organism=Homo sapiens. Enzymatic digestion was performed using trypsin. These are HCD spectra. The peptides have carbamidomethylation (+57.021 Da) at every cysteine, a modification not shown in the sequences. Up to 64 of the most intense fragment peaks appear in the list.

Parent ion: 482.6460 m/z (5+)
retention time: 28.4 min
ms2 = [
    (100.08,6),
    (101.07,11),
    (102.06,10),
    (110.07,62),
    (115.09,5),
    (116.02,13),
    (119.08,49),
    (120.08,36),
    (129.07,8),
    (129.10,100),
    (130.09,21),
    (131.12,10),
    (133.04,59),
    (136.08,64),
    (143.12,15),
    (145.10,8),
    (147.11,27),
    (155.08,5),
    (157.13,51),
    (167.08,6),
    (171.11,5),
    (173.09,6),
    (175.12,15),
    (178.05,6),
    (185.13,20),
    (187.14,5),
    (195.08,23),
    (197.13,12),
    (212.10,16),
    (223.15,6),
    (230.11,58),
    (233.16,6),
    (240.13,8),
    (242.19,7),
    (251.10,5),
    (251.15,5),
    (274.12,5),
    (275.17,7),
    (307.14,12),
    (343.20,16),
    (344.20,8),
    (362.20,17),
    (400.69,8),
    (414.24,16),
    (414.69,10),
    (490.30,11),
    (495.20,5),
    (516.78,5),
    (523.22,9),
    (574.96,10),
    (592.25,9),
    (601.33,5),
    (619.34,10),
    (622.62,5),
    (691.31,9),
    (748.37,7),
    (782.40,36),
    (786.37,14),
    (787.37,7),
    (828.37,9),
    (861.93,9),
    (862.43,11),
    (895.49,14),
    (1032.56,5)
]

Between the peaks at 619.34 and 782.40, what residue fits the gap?
The gap is 163.06, which matches tyrosine (Y), residue mass 163.06.

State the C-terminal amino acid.
The residue is lysine (K).

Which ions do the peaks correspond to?
101.07: Imm-Q
102.06: Imm-E
110.07: Imm-H
129.10: y_1-H2O
130.09: y_1-NH3
133.04: Imm-C(cam)
136.08: Imm-Y
147.11: y_1
173.09: y_4-NH3²⁺
212.10: b_2-H2O
230.11: b_2
275.17: y_3
343.20: b_3
344.20: y_4-H2O
362.20: y_4
414.24: b_4
490.30: y_5
516.78: y_9²⁺
574.96: y_15³⁺
592.25: internal PNNHE
601.33: y_6-H2O
619.34: y_6
691.31: internal PNNHEV
782.40: y_7
861.93: y_15²⁺
862.43: y_15²⁺ iso1
895.49: y_8

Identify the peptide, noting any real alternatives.
TQIAICPNNHEVHIYEKSGAK
Confidence in the match: 0.99

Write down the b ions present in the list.
b2, b3 and b4.